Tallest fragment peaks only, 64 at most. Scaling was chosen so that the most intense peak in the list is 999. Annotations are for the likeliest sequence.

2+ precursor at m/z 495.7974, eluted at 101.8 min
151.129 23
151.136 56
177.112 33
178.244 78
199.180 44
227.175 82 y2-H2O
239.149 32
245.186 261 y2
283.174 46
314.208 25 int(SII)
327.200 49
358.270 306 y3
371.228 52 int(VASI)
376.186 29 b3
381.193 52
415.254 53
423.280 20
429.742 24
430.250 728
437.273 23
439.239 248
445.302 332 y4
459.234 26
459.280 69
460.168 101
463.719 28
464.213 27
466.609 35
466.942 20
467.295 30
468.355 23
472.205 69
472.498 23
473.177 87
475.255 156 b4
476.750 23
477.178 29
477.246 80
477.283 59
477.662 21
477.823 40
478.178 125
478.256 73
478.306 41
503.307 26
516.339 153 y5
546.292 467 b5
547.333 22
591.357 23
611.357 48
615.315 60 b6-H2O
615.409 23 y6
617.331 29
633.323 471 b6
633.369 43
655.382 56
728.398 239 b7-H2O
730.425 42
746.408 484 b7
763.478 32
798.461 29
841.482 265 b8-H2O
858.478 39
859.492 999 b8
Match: IFDVASIIL
Probability correct: 0.99
Modified residues: none | Formula: C48H79N9O13 | Monoisotopic mass: 989.5797 Da | Precursor mass error: +0.5 ppm | Share of listed intensity explained: 60% | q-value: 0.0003 | Source protein: Transformation/transcription domain-associated protein (TRRAP, Q9Y4A5) | Residues: 1118-1126 | Precursor neutral mass: 989.580 Da | Residues the ladder does not order: I1-D3

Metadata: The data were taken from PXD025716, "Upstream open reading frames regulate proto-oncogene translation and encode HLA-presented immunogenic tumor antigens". Source species: Homo sapiens. The peptides under study were measured in the absence of a protease digestion step. Method used for fragmentation: CID.